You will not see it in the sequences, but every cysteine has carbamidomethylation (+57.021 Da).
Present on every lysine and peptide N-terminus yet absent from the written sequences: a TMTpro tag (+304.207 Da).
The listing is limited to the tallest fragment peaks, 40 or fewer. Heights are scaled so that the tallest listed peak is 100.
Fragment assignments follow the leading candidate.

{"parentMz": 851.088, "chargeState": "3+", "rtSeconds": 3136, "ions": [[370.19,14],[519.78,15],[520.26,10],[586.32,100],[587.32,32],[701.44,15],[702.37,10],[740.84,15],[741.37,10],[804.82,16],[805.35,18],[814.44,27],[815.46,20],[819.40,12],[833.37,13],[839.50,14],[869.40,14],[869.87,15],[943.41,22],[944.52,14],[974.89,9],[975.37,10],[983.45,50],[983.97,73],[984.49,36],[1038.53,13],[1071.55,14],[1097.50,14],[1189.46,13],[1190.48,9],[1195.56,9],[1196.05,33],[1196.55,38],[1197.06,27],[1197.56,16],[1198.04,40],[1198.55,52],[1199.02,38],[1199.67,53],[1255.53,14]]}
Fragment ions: y5 (586.32), y10 (1199.67), b7 (1198.55), b14^2+ (983.45), y5 iso1 (587.32), y7 (814.44), y8 (943.41), b11^2+ (805.35), b12^2+ (869.87), y6 (701.44), b10^2+ (740.84), b6^2+ (519.78), b16^2+ (1097.50), y9 (1071.55), b3^2+ (370.19), b8 (1255.53), y8 iso1 (944.52), b18^2+ (1189.46), b6 (1038.53)
Possible peptides: {"YRDVAECGPQQELDLNSPR": "firm"}
Calculated mass: 2550.2457 Da
Intensity explained: 53%
Organism: Homo sapiens
Measured neutral mass: 2550.242 Da
Order not fixed by the main ion series: Y1-D3, V4-E6, L15-N16, S17-P18

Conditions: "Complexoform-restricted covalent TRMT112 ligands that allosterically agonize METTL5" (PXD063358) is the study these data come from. The origin of the sample is Homo sapiens. Digestion was done with trypsin. Acquired with CID fragmentation. Fragment masses are of low resolution, good to about 0.5 m/z.